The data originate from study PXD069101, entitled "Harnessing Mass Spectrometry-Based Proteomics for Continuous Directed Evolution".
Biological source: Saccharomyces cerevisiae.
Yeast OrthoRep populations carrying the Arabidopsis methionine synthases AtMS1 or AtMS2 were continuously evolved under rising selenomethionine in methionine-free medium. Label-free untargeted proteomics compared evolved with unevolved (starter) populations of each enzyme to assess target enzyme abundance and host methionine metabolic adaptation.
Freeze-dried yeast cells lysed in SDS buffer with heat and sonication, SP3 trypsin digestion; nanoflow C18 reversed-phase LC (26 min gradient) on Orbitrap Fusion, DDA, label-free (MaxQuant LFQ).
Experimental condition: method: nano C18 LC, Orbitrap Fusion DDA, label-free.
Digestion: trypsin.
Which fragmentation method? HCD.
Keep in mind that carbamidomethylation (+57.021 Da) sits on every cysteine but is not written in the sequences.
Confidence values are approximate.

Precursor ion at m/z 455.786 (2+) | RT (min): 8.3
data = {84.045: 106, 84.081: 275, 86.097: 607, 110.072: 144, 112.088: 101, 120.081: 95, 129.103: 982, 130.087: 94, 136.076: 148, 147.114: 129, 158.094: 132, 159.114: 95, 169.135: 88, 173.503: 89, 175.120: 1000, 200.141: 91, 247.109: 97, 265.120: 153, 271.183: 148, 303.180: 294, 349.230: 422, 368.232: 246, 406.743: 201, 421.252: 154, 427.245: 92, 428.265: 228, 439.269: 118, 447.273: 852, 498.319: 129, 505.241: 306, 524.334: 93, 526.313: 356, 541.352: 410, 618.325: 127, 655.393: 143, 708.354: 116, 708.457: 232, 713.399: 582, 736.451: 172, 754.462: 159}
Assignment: RQLQIPR, more likely than not, 80%
Annotated peaks: 175.120: y1, 754.462: y6, 526.313: b4, 736.451: b6, 158.094: y1-17, 368.232: y3-17, 498.319: a4, 708.457: a6, 447.273: prec-17^2, 84.045: Q-17 immonium, 86.097: L/I immonium, 112.088: R-17 immonium